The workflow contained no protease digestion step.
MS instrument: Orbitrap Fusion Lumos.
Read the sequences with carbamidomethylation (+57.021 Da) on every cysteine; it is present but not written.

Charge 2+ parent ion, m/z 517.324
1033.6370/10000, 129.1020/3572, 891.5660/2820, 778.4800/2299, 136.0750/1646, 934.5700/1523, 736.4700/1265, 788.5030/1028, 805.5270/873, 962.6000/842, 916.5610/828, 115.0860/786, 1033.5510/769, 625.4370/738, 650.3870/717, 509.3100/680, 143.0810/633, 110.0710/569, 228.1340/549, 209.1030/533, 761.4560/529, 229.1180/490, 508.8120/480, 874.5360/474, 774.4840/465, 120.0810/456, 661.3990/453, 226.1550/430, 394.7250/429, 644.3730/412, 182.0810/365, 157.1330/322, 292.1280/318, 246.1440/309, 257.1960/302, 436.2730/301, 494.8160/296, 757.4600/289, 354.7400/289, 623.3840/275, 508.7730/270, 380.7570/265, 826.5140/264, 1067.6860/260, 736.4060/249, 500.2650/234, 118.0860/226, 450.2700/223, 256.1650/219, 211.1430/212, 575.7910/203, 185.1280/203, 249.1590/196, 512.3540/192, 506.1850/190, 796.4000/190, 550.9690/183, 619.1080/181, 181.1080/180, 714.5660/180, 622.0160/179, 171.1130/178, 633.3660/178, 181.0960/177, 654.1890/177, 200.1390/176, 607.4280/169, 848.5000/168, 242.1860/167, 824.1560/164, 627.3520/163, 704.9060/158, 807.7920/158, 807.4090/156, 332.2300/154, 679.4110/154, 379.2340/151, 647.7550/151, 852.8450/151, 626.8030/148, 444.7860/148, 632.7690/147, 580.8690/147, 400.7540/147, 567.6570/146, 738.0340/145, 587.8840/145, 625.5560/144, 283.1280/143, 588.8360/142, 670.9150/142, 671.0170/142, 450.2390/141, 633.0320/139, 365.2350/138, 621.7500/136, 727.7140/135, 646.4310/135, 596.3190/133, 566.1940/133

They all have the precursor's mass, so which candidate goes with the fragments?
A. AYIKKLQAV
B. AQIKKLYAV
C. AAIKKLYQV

Option C, AAIKKLYQV. b and y ions that find a matching peak: 3 for A, 3 for B and 12 for C.

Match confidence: firm
Explained peaks: 115.0860 a2; 118.0860 y1; 136.0750 Imm-Y; 143.0810 b2; 228.1340 y2-H2O; 229.1180 y2-NH3; 246.1440 y2; 256.1650 b3; 450.2700 b8-NH3 2+; 508.8120 parent-NH3 2+; 512.3540 b5; 607.4280 b6-H2O; 625.4370 b6; 650.3870 y5; 761.4560 y6-NH3; 778.4800 y6; 788.5030 b7; 874.5360 y7-NH3; 891.5660 y7; 916.5610 b8; 962.6000 y8; 1033.6370 parent